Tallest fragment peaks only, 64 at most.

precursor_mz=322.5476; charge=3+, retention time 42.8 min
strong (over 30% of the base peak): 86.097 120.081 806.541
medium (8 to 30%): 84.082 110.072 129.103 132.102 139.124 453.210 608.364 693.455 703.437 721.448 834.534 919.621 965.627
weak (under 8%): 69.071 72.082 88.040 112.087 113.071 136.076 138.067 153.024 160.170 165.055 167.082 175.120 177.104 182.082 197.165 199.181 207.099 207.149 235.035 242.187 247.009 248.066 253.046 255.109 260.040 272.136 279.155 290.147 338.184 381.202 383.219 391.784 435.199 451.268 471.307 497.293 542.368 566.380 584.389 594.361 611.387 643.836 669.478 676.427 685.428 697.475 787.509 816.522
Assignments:
132.102 y1
381.202 b3
608.364 b5
721.448 b6
834.534 b7
703.437 b6-18
816.522 b7-18
693.455 a6
806.541 a7
965.627 precursor
242.187 int. KL
471.307 int. SRVK
72.082 imm V
84.082 imm K-17
86.097 imm L/I
110.072 imm H
112.087 imm R-17
Candidate sequences: {"HSRVKLIL": "99%"}
Mods: none | Calculated monoisotopic mass: 964.6182 Da | Matched intensity: 65% | Source protein: COP9 signalosome complex subunit 6 (COPS6, Q7L5N1) | Precursor neutral mass: 964.621 Da

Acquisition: The sample comes from Homo sapiens. Sample details: extract: MHC class I immunoprecipitated peptides. A protease was not used on the sample before the peptides were measured. The mass spectrometer used for acquisition was orbitrap.